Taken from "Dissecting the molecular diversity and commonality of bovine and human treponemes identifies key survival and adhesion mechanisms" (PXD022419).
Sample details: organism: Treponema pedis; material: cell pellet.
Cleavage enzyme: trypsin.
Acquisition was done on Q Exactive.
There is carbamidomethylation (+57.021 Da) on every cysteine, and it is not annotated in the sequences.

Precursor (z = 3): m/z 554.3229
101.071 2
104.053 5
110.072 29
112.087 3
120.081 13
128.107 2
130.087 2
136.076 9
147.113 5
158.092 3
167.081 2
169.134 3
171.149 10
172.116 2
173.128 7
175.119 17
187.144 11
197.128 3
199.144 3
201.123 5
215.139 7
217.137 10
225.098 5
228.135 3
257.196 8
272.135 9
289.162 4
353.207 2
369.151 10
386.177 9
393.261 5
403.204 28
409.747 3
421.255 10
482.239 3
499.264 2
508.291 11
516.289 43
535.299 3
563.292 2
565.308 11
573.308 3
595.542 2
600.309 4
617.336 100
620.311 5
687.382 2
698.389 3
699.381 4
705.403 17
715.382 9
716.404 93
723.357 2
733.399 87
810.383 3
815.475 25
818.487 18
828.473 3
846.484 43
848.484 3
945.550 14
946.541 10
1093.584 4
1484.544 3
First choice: IGIHSGPAIVVTLNNR - 0.99
Modified residues: none
Chemical formula: C73H125N23O21
Matched intensity: 84%
Protein: Adenylate/guanylate cyclase catalytic (TPE_0017, S5ZR62)
Neutral mass: 1659.947 Da
Fragment annotation:
H immonium: 110.07
R-NH3 immonium: 112.09
y1-NH3: 158.09
internal-VV-CO: 171.15
internal-VT-CO: 173.13
y1: 175.12
internal-TL-CO: 187.14
internal-TL-H2O: 197.13
internal-VV: 199.14
internal-VT: 201.12
internal-TL: 215.14
internal-HS: 225.10
internal-LN: 228.14
y2-NH3: 272.14
y2: 289.16
y3-NH3: 386.18
a4: 393.26
y3: 403.20
b4: 421.26
y4-NH3: 499.26
b5: 508.29
y4: 516.29
b6: 565.31
y5-NH3: 600.31
y5: 617.34
y6-H2O: 698.39
y6-NH3: 699.38
a8: 705.40
b8-H2O: 715.38
y6: 716.40
b8: 733.40
y7: 815.48
a9: 818.49
b9-H2O: 828.47
b9: 846.48
b10: 945.55